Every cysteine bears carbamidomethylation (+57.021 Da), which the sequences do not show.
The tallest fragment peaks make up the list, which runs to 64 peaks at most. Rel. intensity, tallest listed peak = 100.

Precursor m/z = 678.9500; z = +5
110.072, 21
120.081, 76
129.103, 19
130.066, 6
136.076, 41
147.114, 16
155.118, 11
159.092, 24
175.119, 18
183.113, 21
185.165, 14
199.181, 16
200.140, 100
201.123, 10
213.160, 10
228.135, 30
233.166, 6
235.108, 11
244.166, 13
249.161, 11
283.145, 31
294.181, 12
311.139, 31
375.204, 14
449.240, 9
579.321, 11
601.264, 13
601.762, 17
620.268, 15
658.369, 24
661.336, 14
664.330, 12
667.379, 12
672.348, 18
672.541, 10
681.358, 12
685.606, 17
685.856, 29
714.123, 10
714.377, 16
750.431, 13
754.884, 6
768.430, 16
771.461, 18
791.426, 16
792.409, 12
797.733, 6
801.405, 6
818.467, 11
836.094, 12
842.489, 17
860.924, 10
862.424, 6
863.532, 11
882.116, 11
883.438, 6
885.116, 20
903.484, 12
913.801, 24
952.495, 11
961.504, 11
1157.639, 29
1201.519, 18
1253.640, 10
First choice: NLFYLPHGLSIDKDGN[+0.9840]YWVTDVALHQVFK
Confidence: 0.85
Also possible: none of these (0.15)
Species: Homo sapiens | Neutral mass: 3389.714 Da
Peak annotations: 110.072 -> H immonium, 120.081 -> F immonium, 129.103 -> y1-H2O, 136.076 -> Y immonium, 147.114 -> y1, 159.092 -> W immonium, 183.113 -> int. LS-H2O, 200.140 -> a2, 201.123 -> int. LS, 228.135 -> b2, 283.145 -> int. FY-CO, 294.181 -> y2, 311.139 -> int. FY, 375.204 -> b3, 579.321 -> y10 2+, 658.369 -> y5, 685.856 -> b12 2+, 771.461 -> y6, 836.094 -> y22 3+, 842.489 -> y7, 1157.639 -> y10, 1253.640 -> y22 2+

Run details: The origin of the sample is Homo sapiens. Peptides were produced with trypsin as the protease. The spectra were recorded with HCD fragmentation.